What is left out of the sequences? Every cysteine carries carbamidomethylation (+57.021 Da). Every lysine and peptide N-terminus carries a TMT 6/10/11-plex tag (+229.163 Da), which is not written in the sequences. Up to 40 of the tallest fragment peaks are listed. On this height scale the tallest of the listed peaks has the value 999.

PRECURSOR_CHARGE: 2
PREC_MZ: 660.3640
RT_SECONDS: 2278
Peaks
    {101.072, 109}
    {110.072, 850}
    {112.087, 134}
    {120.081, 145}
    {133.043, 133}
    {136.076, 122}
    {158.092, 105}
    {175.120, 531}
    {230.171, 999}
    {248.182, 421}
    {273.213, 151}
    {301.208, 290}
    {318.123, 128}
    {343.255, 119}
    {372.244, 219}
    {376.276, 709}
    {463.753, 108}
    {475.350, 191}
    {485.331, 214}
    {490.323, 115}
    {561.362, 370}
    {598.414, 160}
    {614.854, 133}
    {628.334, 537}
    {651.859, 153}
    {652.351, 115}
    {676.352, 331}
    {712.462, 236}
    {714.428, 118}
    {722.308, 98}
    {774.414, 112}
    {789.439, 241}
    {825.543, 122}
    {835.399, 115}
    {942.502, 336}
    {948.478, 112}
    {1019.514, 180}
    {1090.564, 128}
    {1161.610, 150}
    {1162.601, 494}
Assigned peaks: {"112.087": "imm. R-NH3", "133.043": "imm. C(cam)", "158.092": "y1-NH3", "175.120": "y1", "230.171": "intact tag", "273.213": "a1", "301.208": "b1", "318.123": "y2-NH3", "372.244": "b2", "485.331": "b3", "598.414": "b4", "712.462": "b5", "722.308": "y5", "825.543": "b6", "835.399": "y6", "948.478": "y7", "1019.514": "y8"}
Likeliest peptide: AALINLCCR (prob. 0.99)
Calculated mass: 1318.7053 Da
Matched intensity: 39%
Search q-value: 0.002
Source protein: Leucine-rich PPR motif-containing protein, mitochondrial (Lrpprc, Q5SGE0)
Location: 714-722
Observed mass: 1318.713 Da
Termini: one end was not made by the enzyme
Order not shown by the fragments: none

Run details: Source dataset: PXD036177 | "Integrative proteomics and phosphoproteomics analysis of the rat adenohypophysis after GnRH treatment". Species sampled: Rattus norvegicus. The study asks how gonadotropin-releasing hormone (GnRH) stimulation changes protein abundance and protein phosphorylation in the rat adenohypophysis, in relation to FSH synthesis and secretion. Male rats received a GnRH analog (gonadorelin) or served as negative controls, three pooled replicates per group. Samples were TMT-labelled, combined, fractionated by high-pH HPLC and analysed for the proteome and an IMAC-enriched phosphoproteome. Recorded for this sample: material: adenohypophysis; multiplexed conditions: negative control and GnRH (gonadorelin) treated. The digestion used trypsin. Instrument: Q Exactive HF, HCD.